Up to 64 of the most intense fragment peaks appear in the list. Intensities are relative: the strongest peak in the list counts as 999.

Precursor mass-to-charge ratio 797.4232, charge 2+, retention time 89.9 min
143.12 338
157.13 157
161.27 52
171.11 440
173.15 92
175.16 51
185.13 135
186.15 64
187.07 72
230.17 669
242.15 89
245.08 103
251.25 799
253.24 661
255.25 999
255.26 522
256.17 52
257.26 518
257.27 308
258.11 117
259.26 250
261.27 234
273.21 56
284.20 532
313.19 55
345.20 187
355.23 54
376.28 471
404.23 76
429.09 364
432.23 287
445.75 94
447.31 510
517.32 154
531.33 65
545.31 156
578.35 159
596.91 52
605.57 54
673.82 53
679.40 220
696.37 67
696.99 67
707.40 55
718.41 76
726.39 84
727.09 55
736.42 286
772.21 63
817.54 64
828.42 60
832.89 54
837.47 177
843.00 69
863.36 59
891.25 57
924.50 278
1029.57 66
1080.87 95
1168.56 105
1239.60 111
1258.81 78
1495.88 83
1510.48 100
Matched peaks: 376.28 is y1, 447.31 is y2, 578.35 is y3, 679.40 is y4, 736.42 is y5, 837.47 is y6, 924.50 is y7, 1168.56 is y9, 1239.60 is y10, 171.11 is b2, 284.20 is b3, 355.23 is b4, 718.41 is y5-H2O, 143.12 is a2, 256.17 is LAA internal, 258.11 is AAD internal, 230.17 is whole tag
Candidate sequences:
#1 GILAADESTGTMAK[+229.1629] - 99%
Modifications: a TMT 6/10/11-plex tag on K14; Elemental formula: C64[13C]4H117N16[15N]O24S; Calculated mass: 1592.8283 Da; Intensity explained: 37%; Cleavages seen: 11 of 13; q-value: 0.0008; Neutral mass: 1592.832 Da; Order not shown by the fragments: G1-I2, D6-E7

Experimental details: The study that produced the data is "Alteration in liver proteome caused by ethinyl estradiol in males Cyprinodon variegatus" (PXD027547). The specimen is from Cyprinodon variegatus. The sample: run type: fraction series; material: liver; sex: male; TMT mix: 5 ethinyl estradiol 100 ng/L pools and 5 solvent control (DMSO) pools; time: 7 days exposure. Digestion protease: trypsin. The peptides were measured on LTQ Orbitrap Elite.